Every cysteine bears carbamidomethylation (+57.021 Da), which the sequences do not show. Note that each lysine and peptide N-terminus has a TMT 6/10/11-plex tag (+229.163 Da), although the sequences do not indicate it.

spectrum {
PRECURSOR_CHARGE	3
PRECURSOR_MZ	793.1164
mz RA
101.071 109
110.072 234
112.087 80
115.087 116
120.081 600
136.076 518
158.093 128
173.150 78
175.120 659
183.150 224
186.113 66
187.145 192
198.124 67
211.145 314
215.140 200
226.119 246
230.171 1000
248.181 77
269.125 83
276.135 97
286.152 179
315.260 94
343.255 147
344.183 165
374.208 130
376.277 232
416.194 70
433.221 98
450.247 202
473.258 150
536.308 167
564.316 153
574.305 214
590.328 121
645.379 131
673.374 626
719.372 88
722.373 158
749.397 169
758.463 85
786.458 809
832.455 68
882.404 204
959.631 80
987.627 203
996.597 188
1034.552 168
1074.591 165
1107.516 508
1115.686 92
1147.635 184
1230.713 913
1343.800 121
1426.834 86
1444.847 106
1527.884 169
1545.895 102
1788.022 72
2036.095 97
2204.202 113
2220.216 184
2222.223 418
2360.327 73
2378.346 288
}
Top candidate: LSKAEQDITTLEQSISR - 0.99
PTMs: only the fixed ones; Elemental formula: C96[13C]8H179N25[15N]2O35; Precursor mass error: +0.3 ppm; Backbone bonds with an ion: 10 of 16; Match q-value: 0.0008; Species: Homo sapiens; Order taken from the database: S2-E5, Q13-S16
Peaks accounted for: 175.120 (y1+), 590.328 (y5+), 719.372 (y6+), 832.455 (y7+), 1034.552 (y9+), 1147.635 (y10+), 343.255 (b1+), 987.627 (b5+), 1115.686 (b6+), 1230.713 (b7+), 1343.800 (b8+), 1444.847 (b9+), 1545.895 (b10+), 1788.022 (b12+), 158.093 (y1-NH3+), 1426.834 (b9-H2O+), 1527.884 (b10-H2O+), 315.260 (a1+), 959.631 (a5+), 344.183 (int TLE), 645.379 (int SKAE), 101.071 (Q immonium), 112.087 (R-NH3 immonium), 230.171 (cleaved tag)

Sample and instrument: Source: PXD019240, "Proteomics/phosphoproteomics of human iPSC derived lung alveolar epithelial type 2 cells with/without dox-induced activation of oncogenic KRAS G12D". Species sampled: Homo sapiens. Recorded for this sample: strain: iPSC line with NKX2-1 GFP and SFTPC tdTomato reporters; material: iPSC-derived alveolar epithelial type 2 cells; genotype: doxycycline-inducible KRAS G12D in AAVS1; extract: whole proteome; tmt mix: doxycycline vs vehicle. The digestion used trypsin. MS instrument: Q Exactive HF-X. The software merged each recognised isotope cluster into one peak at charge 1.